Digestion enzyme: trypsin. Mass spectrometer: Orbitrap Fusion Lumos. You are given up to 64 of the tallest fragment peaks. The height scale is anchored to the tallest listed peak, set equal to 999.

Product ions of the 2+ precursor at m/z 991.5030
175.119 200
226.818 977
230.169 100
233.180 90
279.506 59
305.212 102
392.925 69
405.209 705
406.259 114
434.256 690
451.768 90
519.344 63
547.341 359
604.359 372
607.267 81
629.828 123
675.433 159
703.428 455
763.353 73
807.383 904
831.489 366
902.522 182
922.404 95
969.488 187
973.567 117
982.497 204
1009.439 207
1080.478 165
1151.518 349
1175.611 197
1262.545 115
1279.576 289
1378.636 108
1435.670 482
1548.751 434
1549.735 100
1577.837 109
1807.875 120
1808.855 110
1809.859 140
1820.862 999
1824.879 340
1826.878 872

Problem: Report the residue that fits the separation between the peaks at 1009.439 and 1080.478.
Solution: Gap 71.039: alanine (A), residue mass 71.037.

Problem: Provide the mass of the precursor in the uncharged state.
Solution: The neutral mass is 1980.991 Da, from (m/z − 1.00728) × 2.

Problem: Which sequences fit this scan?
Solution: (tmtpro)-ELGVQAASDTVSDTER
Estimated probability: 99%
Could also be: none found

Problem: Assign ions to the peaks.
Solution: y1 (175.119); y3 (405.209); y5 (607.267); y7 (807.383); y8 (922.404); y9 (1009.439); y10 (1080.478); y11 (1151.518); y12 (1279.576); y13 (1378.636); y14 (1435.670); y15 (1548.751); b1 (434.256); b2 (547.341); b3 (604.359); b4 (703.428); b5 (831.489); b6 (902.522); b7 (973.567); b9 (1175.611); b15 (1807.875); y12-17 (1262.545); a1 (406.259); a2 (519.344); a4 (675.433); p-18^2 (982.497); intact tag (305.212)

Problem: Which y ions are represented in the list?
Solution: y1, y3, y5, y7, y8, y9, y10, y11, y12, y13, y14 and y15.

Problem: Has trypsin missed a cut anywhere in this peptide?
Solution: It has none.

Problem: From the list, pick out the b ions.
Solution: b1, b2, b3, b4, b5, b6, b7, b9 and b15.